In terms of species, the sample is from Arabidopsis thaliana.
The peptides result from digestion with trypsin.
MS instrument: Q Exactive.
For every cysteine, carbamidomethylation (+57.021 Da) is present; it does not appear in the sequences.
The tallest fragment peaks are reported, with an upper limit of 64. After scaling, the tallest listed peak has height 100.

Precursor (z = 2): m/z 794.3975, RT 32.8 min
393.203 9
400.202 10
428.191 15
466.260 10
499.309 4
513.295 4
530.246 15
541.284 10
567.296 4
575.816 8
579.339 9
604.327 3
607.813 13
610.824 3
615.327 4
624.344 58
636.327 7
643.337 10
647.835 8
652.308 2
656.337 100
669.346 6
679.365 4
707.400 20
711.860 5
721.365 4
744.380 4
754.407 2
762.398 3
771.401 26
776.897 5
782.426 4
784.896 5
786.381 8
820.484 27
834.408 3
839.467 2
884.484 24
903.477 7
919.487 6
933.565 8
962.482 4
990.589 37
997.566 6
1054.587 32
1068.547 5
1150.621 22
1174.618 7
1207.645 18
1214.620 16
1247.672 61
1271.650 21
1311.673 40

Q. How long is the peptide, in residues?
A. 13 residues in total.

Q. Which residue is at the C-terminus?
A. R (arginine).

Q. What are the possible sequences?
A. FEPCGLIQLHAM[+15.9949]R 0.99

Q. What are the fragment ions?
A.
643.337 → y5
771.401 → y6
884.484 → y7
997.566 → y8
1054.587 → y9
1214.620 → y10
607.813 → y10 2+
1311.673 → y11
656.337 → y11 2+
579.339 → y5-CH4SO
707.400 → y6-CH4SO
820.484 → y7-CH4SO
933.565 → y8-CH4SO
990.589 → y9-CH4SO
1150.621 → y10-CH4SO
575.816 → y10-CH4SO 2+
1247.672 → y11-CH4SO
624.344 → y11-CH4SO 2+
711.860 → y12-H2O 2+
762.398 → parent-CH4SO 2+
541.284 → PCGLI internal
669.346 → PCGLIQ internal

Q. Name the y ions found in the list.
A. y5, y6, y7, y8, y9, y10 and y11.

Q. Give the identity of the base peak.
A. The ion at m/z 656.337 is y11 2+, corresponding to the last 11 residues (PCGLIQLHAMR), charge 2+.

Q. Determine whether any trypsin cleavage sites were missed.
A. No, none.

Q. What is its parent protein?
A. Granule-bound starch synthase 1, chloroplastic/amyloplastic (GBSS1, Q9MAQ0), residues 485 to 497; it is shared, with other genes numbering 2.